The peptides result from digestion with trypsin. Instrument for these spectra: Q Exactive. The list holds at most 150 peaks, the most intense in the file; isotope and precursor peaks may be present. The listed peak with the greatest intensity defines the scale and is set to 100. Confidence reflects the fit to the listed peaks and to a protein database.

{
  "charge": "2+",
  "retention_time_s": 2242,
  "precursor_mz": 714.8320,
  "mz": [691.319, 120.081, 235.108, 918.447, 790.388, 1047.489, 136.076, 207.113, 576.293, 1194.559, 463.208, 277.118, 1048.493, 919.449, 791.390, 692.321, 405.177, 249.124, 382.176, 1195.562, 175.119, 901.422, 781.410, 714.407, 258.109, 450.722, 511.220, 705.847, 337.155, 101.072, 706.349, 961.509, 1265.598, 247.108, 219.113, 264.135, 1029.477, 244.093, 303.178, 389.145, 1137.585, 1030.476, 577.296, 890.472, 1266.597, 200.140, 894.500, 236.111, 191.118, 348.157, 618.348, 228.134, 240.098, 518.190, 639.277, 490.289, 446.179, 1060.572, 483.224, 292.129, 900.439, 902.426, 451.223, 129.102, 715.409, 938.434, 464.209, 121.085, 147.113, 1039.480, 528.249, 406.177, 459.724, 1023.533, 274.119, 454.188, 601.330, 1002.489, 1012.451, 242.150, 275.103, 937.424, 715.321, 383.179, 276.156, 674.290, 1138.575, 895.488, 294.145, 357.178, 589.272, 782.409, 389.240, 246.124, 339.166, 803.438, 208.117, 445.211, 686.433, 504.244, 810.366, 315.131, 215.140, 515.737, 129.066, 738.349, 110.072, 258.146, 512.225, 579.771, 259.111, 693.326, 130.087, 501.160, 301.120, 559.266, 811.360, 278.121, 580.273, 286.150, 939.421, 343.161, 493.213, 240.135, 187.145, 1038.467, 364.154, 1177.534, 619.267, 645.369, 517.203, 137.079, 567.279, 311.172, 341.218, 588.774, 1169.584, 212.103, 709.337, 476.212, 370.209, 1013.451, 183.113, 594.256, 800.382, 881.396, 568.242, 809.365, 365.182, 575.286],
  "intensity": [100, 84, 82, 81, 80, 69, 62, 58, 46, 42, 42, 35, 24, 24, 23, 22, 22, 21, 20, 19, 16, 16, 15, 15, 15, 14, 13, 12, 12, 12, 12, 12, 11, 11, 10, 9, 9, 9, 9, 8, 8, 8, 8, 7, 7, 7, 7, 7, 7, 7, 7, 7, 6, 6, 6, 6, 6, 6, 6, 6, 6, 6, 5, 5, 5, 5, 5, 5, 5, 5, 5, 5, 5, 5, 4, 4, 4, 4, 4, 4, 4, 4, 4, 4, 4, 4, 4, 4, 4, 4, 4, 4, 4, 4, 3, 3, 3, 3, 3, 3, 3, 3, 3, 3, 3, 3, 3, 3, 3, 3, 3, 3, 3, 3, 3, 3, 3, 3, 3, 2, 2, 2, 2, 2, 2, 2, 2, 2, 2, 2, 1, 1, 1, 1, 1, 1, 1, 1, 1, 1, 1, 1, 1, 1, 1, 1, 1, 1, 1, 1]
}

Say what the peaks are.
- 175.119: y1+ +R
- 303.178: y2+ +Q
- 463.208: y3+ +C[+57.0215]
- 576.293: y4+ +I
- 691.319: y5+ +D
- 790.388: y6+ +V
- 918.447: y7+ +Q
- 459.724: y7++
- 1047.489: y8+ +E
- 1194.559: y9+ +F
- 1265.598: y10+ +A
- 235.108: b2+ +YA
- 382.176: b3+ +F
- 511.220: b4+ +E
- 639.277: b5+ +Q
- 738.349: b6+ +V
- 286.150: y2-NH3+
- 446.179: y3-NH3+
- 559.266: y4-NH3+
- 674.290: y5-NH3+
- 337.155: y5-H2O++
- 900.439: y7-H2O+
- 901.422: y7-NH3+
- 450.722: y7-H2O++
- 1029.477: y8-H2O+
- 515.737: y8-NH3++
- 1177.534: y9-NH3+
- 588.774: y9-H2O++
- 589.272: y9-NH3++
- 493.213: b4-H2O+
- 207.113: a2+
- 483.224: a4+
- 191.118: internal AF-CO
- 200.140: internal QV-CO
- 219.113: internal AF
- 228.134: internal QV
- 240.098: internal EQ-H2O
- 246.124: internal IC[+57.0215]-CO
- 249.124: internal FE-CO
- 258.109: internal EQ
- 259.111: internal FE-H2O
- 274.119: internal IC[+57.0215]
- 277.118: internal FE
- 339.166: internal EQV-H2O
- 343.161: internal QVD
- 348.157: internal AFE
- 357.178: internal EQV
- 389.145: internal DIC[+57.0215]
- 405.177: internal FEQ
- 476.212: internal AFEQ
- 504.244: internal FEQV
- 517.203: internal DIC[+57.0215]Q
- 101.072: imm. Q
- 120.081: imm. F
- 136.076: imm. Y
- 121.085: imm. F M+1
- 137.079: imm. Y M+1
- 208.117: a2+ M+1
- 236.111: b2+ M+1
- 278.121: internal FE M+1
- 383.179: b3+ M+1
- 406.177: internal FEQ M+1
- 451.223: y7-H2O++ M+1
- 464.209: y3+ M+1
- 512.225: b4+ M+1
- 577.296: y4+ M+1
- 692.321: y5+ M+1
- 693.326: y5+ M+2
- 791.390: y6+ M+1
- 902.426: y7-NH3+ M+1
- 919.449: y7+ M+1
- 1030.476: y8-H2O+ M+1
- 1048.493: y8+ M+1
- 1195.562: y9+ M+1
- 1266.597: y10+ M+1

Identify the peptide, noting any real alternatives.
YAFEQVDIC[+57.0215]QR
Probability: 99%

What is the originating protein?
dTDP-glucose 4,6-dehydratase (rffG, A0A6L9JJ26), residues 53 to 63.

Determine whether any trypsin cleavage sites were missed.
Zero missed sites.

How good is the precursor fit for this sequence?
From the calculated m/z, 714.8325, an error of -0.6 ppm follows.

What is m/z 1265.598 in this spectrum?
m/z 1265.598 = y10+; the last 10 residues (AFEQVDICQR), charge 1+.